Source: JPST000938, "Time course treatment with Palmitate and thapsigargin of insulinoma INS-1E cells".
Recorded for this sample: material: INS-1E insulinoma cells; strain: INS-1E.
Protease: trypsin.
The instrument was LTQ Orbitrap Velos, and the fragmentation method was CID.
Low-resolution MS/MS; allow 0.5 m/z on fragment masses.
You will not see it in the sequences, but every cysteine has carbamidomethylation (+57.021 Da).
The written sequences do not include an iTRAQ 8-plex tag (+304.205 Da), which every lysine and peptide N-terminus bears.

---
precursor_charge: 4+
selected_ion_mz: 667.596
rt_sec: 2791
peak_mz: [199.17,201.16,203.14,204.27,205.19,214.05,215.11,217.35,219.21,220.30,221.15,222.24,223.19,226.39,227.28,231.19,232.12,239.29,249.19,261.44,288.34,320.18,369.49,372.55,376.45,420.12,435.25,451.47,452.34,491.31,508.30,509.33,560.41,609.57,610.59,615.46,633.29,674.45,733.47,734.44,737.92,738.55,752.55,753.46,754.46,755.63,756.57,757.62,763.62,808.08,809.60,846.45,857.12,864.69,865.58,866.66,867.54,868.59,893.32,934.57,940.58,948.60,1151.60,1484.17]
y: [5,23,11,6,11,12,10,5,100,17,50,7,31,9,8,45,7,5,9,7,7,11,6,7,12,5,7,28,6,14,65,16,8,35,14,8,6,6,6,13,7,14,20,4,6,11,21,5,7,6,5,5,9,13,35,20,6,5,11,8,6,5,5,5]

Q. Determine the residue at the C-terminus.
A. Lysine, symbol K.

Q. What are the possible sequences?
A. ADCTITM(ox)ADSDLLALM(ox)TGK
Confidence: 99%

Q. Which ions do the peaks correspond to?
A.
y1++: 226.39
b1: 376.45
y1: 451.47
y1 isotope: 452.34
b2: 491.31
y2: 508.30
y2 isotope: 509.33
y3: 609.57
y3 isotope: 610.59
b4-H2O: 734.44
y4-H2O: 738.55
b4: 752.55
b4 isotope: 753.46
y4: 756.57
y4 isotope: 757.62
b12++: 808.08
b13++: 864.69
b5: 865.58
b5 isotope: 866.66
y14-H2O++: 893.32
y6: 940.58
b6-H2O: 948.60

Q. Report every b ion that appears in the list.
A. b1, b2, b4, b5, b12 and b13.

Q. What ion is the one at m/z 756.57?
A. At m/z 756.57 the ion is y4, which denotes the last 4 residues (MTGK), charge 1+.

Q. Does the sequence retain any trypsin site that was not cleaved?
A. None were missed.